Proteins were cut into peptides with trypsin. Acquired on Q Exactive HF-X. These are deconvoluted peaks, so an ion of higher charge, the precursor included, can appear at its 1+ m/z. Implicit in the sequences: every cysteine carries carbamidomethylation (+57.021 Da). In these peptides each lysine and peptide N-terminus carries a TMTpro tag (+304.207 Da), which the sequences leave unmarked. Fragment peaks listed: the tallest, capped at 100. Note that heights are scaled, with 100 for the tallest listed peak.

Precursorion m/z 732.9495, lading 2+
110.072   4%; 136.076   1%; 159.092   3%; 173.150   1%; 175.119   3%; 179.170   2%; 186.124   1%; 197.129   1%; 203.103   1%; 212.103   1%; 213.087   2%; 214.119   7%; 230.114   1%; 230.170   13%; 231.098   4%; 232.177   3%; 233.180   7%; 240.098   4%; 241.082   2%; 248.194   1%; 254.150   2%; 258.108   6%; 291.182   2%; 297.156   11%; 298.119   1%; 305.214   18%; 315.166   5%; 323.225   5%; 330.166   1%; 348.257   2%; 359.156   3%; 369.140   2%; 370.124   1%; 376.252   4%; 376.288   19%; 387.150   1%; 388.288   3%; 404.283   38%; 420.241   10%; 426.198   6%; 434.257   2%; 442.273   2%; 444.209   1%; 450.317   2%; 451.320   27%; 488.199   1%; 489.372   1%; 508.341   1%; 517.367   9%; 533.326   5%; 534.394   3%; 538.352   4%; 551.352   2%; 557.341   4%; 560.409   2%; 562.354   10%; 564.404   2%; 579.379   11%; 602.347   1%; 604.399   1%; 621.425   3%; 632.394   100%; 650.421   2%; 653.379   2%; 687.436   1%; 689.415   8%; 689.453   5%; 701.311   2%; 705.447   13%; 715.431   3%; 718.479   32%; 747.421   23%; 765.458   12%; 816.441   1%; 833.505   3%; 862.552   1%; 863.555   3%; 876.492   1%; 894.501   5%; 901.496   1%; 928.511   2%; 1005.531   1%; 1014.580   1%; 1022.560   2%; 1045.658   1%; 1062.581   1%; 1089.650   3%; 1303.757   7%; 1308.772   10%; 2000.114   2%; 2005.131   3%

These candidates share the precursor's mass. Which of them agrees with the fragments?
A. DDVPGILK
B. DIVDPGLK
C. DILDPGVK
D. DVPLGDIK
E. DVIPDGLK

B, i.e. DIVDPGLK.

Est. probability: 99%
Assignments: [(451.320, "y1"), (564.404, "y2"), (621.425, "y3"), (718.479, "y4"), (833.505, "y5"), (1045.658, "y7"), (420.241, "b1"), (533.326, "b2"), (632.394, "b3"), (747.421, "b4"), (901.496, "b6"), (1014.580, "b7"), (604.399, "a3"), (305.214, "cleaved tag")]